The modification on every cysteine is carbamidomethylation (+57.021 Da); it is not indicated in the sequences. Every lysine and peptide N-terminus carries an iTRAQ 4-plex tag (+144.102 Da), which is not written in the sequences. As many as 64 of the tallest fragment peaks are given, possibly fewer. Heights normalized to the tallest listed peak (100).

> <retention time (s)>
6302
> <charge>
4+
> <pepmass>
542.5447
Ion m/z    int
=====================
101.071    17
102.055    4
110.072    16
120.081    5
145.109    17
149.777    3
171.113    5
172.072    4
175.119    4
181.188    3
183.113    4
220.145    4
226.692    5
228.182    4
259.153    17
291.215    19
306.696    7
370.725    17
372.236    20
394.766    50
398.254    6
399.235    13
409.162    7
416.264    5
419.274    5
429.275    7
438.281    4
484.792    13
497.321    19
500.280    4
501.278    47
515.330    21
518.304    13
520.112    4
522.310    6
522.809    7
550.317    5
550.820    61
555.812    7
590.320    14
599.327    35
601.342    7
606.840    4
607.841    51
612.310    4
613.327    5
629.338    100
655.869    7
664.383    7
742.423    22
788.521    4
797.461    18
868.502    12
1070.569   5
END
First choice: NLEQILNGGES[Phospho]PKQK
Est. probability: 0.99
PTMs: phosphorylation on S11 | Chemical formula: C82[13C]9H156N24[15N]3O31P | Matched intensity: 61% | Bond coverage: 8 of 14 | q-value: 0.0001 | Source protein: Striatin-3 (Strn3, Q9ERG2) | Residues: 219-233 | Measured neutral mass: 2166.150 Da | Stretches of unproven order: L6-S11, P12-K13
Annotated peaks: 291.215 [y_1]; 419.274 [y_2]; 788.521 [y_4]; 394.766 [y_4^2+]; 259.153 [b_1]; 372.236 [b_2]; 501.278 [b_3]; 629.338 [b_4]; 742.423 [b_5]; 429.275 [y_5-H3PO4^2+]; 522.310 [y_7-H3PO4^2+]; 550.820 [y_8-H3PO4^2+]; 607.841 [y_9-H3PO4^2+]; 664.383 [y_10-H3PO4^2+]; 612.310 [b_4-NH3]; 601.342 [a_4]; 172.072 [int. NG]; 101.071 [Q immonium]; 102.055 [E immonium]; 145.109 [whole tag]; 522.809 [y_7-H3PO4^2+ isotope]

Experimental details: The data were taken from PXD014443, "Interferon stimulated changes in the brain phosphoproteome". In terms of species, the sample is from Mus musculus. Digestion was done with trypsin. The instrument in this experiment was Q Exactive.